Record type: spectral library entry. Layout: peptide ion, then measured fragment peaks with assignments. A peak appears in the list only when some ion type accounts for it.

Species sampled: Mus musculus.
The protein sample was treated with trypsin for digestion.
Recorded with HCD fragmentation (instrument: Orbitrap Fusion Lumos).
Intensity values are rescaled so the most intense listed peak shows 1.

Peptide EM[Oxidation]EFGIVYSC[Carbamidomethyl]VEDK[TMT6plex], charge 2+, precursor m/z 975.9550
120.0807; 0.08 F immonium | 136.0756; 0.05 Y immonium | 213.0869; 0.12 b(2)-64 | 230.1700; 0.49 intact tag | 259.0747; 0.71 b(2)-18 |
270.1812; 0.03 internal GIV | 277.0853; 0.30 b(2) | 318.1813; 0.05 internal FGI | 334.1399; 0.10 internal EFG | 342.1298; 0.07 b(3)-64 |
376.2758; 0.87 y(1) | 388.1175; 0.48 b(3)-18 | 406.1277; 0.12 b(3) | 424.1537; 0.07 internal M[Oxidation]EF | 481.1755; 0.04 internal M[Oxidation]EFG |
491.3028; 0.32 y(2) | 535.1859; 0.14 b(4)-18 | 546.2197; 0.04 b(5)-64 | 592.2075; 0.22 b(5)-18 | 602.3354; 0.04 y(3)-18 |
610.2175; 0.05 b(5) | 620.3453; 0.43 y(3) | 659.3026; 0.09 b(6)-64 | 719.4139; 0.25 y(4) | 879.4439; 0.32 y(5) |
948.4661; 0.06 y(6)-18 | 966.4762; 0.72 y(6) | 1111.5284; 0.08 y(7)-18 | 1129.5391; 1.00 y(7) | 1210.5942; 0.05 y(8)-18 |
1228.6075; 0.71 y(8) | 1341.6923; 0.10 y(9) | 1398.7122; 0.23 y(10) | 1545.7812; 0.06 y(11)
How sure: 0.99